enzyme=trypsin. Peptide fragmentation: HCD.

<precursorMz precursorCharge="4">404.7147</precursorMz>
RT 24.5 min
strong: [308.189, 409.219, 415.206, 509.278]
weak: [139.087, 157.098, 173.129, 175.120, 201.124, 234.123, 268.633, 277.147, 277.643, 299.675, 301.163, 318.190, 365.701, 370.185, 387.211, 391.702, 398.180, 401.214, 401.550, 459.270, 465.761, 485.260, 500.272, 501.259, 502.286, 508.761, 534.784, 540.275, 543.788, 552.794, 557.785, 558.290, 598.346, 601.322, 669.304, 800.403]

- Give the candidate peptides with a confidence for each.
  RSGNPSSLSDIGNRR
How sure: 0.99

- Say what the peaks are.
  173.13 [int(SL-CO)]; 175.12 [y1]; 201.12 [int(SL)]; 299.68 [y5-NH3²⁺]; 301.16 [b3]; 308.19 [y5²⁺]; 365.70 [y6²⁺]; 387.21 [a4]; 398.18 [b4-NH3]; 401.21 [y11³⁺]; 401.55 [y11³⁺ isotope]; 409.22 [y7²⁺]; 415.21 [b4]; 465.76 [y8²⁺]; 485.26 [y4-NH3]; 500.27 [y9-H2O²⁺]; 502.29 [y4]; 509.28 [y9²⁺]; 543.79 [y10-H2O²⁺]; 552.79 [y10²⁺]; 557.79 [b11²⁺]; 558.29 [b11²⁺ isotope]; 598.35 [y5-NH3]; 601.32 [y11²⁺]; 669.30 [b7-NH3]; 800.40 [y7-NH3]

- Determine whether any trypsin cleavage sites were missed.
  Number missed: 2, directly after R1 and R14.

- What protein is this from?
  Voltage-dependent L-type calcium channel subunit beta-3 (CACNB3, P54284), residues 137 to 151.

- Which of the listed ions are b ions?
  b3, b4 and b11.

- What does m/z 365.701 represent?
  m/z 365.701 corresponds to y6²⁺, i.e. the last 6 residues (DIGNRR), charge 2+.